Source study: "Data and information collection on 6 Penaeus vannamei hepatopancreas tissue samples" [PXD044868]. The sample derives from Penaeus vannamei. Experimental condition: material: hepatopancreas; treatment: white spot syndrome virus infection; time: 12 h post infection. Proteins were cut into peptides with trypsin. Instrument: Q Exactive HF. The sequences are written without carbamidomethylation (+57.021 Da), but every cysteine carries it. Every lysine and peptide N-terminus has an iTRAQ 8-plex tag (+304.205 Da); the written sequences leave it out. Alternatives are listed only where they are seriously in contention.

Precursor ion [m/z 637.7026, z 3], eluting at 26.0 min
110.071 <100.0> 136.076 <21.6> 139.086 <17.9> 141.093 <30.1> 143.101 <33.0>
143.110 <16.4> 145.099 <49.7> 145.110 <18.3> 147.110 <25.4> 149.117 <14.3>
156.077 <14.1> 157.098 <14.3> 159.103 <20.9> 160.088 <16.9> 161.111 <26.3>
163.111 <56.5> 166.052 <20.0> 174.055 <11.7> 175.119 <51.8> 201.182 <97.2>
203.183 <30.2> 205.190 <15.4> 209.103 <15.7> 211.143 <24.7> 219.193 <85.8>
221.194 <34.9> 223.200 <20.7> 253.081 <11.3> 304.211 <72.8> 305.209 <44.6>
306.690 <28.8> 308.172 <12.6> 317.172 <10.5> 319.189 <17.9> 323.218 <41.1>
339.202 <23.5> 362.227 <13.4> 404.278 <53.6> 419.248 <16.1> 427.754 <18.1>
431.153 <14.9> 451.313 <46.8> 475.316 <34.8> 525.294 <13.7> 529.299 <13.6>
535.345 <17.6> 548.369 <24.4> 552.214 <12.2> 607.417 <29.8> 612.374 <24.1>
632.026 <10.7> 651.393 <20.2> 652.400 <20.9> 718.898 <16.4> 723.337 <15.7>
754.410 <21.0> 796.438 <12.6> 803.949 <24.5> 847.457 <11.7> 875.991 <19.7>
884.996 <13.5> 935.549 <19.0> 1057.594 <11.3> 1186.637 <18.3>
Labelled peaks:
110.071  Imm-H
136.076  Imm-Y
175.119  y(1)
304.211  y(2)^2+
306.690  b(3)^2+
404.278  b(1)
427.754  b(5)^2+
475.316  b(2)
529.299  y(6)^2+
607.417  y(2)
612.374  b(3)
632.026  p-NH3^3+
718.898  y(9)^2+
754.410  y(10)^2+
1057.594  y(6)
1186.637  y(7)
Candidate: VAHIEYATDKR
Probability correct: 99%
Monoisotopic mass: 1910.0835 Da
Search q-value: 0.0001
Source protein: Elongation factor Tu (C7M84_023238, A0A3R7QM95)
Location: 112-122
Taxon: Penaeus vannamei
Observed mass: 1910.086 Da